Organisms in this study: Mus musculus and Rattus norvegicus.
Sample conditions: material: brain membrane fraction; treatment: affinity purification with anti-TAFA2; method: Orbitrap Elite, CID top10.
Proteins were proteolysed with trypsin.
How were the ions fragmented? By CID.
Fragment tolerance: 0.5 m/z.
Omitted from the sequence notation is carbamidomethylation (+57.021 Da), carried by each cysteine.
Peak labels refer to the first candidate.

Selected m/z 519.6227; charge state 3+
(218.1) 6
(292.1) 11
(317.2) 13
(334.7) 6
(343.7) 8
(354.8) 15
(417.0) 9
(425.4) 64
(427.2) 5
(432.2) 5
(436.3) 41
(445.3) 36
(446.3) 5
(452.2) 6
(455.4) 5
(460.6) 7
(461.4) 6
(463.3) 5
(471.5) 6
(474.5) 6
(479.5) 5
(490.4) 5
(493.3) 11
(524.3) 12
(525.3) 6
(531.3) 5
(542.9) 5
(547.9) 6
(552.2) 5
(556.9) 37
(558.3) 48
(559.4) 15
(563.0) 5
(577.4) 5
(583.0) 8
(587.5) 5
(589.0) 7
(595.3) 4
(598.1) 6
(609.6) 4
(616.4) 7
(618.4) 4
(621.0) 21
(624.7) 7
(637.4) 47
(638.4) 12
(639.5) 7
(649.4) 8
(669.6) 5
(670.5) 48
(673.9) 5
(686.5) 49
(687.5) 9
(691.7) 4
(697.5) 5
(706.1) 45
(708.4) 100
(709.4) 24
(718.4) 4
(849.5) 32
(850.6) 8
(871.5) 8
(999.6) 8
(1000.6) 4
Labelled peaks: none made
Ranked matches: unknown
Measured neutral mass: 1555.846 Da